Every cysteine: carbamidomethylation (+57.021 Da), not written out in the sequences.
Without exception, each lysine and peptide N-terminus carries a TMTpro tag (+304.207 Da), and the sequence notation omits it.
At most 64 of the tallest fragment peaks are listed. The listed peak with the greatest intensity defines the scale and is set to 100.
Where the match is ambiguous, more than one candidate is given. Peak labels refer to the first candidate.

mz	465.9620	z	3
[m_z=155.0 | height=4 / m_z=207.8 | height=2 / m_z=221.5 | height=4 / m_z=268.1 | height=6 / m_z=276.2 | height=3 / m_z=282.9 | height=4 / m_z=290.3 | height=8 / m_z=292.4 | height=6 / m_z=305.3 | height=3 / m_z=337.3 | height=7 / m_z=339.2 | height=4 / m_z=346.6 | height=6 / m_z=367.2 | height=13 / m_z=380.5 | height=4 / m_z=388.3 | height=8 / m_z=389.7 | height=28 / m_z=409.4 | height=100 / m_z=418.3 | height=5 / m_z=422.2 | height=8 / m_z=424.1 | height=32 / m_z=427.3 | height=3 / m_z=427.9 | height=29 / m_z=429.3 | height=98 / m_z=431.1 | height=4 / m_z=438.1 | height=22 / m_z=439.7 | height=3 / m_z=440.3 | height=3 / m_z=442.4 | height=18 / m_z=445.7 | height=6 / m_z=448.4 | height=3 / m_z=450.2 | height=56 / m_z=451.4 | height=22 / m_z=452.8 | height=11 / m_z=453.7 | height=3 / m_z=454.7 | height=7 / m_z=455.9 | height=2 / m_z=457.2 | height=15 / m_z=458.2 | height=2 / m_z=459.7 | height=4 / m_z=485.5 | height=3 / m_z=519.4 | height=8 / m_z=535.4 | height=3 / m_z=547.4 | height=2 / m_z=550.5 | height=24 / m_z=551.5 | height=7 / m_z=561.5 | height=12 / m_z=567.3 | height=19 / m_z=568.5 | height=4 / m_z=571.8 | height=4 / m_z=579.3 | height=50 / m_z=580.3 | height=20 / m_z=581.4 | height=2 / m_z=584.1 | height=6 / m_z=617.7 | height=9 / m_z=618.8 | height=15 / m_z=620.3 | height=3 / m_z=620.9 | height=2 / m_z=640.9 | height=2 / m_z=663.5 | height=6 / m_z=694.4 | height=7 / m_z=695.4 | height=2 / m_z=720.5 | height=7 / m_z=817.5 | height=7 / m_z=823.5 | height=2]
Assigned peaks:
m/z 451.4: y1 +K
m/z 550.5: y2 +V
m/z 663.5: y3 +I
m/z 720.5: y4 +G
m/z 817.5: y5 +P
m/z 409.4: y5^2+
m/z 442.4: b1 +H
m/z 579.3: b2 +H
m/z 367.2: b4^2+ +PG
m/z 424.1: b5^2+ +I
m/z 561.5: b2-18
m/z 580.3: b2 iso1
Match: HHPGIVK - 99%
Molecular formula: C52[13C]14H108N14[15N]4O14 | Matched intensity: 39% | From protein: Aryl-hydrocarbon-interacting protein-like 1 (Aipl1, Q924K1) | Position in protein: 259-265 | Protein's organism: Mus musculus | Observed mass: 1394.864 Da | Residues the ladder does not order: none

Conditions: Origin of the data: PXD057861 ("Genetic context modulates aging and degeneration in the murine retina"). In terms of species, the sample is from Mus musculus. Sample details: material: retina; mixed conditions: nine mouse strains at 4, 12 and 18 months, both sexes, plus pooled carrier channel. The peptides come from proteins digested with trypsin. For these measurements the instrument was Orbitrap Eclipse and fragmentation was done by CID. Fragment masses are of low resolution, good to about 0.5 m/z.